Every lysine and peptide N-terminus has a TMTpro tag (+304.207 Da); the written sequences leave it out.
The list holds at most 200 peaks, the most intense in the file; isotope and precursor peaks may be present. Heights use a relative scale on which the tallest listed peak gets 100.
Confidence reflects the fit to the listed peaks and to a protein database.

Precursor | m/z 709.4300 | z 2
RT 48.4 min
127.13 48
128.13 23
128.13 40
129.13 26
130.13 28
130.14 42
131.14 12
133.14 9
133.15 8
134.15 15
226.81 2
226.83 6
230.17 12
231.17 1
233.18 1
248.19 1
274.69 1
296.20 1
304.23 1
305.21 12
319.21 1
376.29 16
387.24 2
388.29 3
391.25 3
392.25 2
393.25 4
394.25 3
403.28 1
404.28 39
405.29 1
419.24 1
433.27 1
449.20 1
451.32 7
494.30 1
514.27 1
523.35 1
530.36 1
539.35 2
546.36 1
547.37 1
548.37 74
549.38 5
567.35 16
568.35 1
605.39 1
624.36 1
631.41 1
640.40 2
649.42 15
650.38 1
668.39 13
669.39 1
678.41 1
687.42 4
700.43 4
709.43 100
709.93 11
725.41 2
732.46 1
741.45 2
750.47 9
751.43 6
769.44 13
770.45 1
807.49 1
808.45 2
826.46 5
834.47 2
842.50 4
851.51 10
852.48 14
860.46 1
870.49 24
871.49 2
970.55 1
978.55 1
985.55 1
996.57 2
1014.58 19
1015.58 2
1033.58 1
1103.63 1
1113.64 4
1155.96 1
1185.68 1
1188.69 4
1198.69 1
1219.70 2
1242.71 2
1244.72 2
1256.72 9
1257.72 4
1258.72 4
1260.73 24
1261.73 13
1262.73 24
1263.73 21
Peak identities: y1 = 451.32 | y2 = 548.37 | y3 = 649.42 | y4 = 750.47 | y5 = 851.51 | y6 = 1014.58 | b1 = 404.28 | b2 = 567.35 | b3 = 668.39 | b4 = 769.44 | b5 = 870.49 | y2-H2O = 530.36 | y3-H2O = 631.41 | y4-H2O = 732.46 | y6-H2O = 996.57 | b3-H2O = 650.38 | b4-H2O = 751.43 | b5-H2O = 852.48 | a1 = 376.29 | a2 = 539.35 | a3 = 640.40 | a4 = 741.45 | a5 = 842.50 | p-H2O^2+ = 700.43 | p^2+ = 709.43 | intact tag = 305.21 | reporter = 127.13 | reporter = 128.13 | reporter = 128.13 | reporter = 129.13 | reporter = 130.13 | reporter = 130.14 | reporter = 131.14 | reporter = 133.14 | reporter = 133.15 | reporter = 134.15 | b1 isotope = 405.29 | y2 isotope = 549.38 | b2 isotope = 568.35 | b3 isotope = 669.39 | p^2+ isotope = 709.93 | b4 isotope = 770.45 | b5 isotope = 871.49 | y6 isotope = 1015.58
First choice: VYTTTPK
Posterior probability: 99%
Modifications: only the fixed ones
Formula: C53[13C]14H110N10[15N]4O18
Calculated monoisotopic mass: 1416.8474 Da
Mass error: -1.3 ppm
Explained intensity: 78%
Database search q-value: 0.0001
Neutral mass: 1416.845 Da

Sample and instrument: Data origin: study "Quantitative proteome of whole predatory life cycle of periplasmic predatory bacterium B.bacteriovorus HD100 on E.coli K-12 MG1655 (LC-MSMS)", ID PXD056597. Taxon: Bdellovibrio bacteriovorus HD100. Conditions of this sample: strain: HD100 and K-12 MG1655; material: cell pellet; genotype: wild type; medium: Ca/HEPES buffer. Proteolysis: trypsin. Data were collected on Orbitrap Fusion Lumos.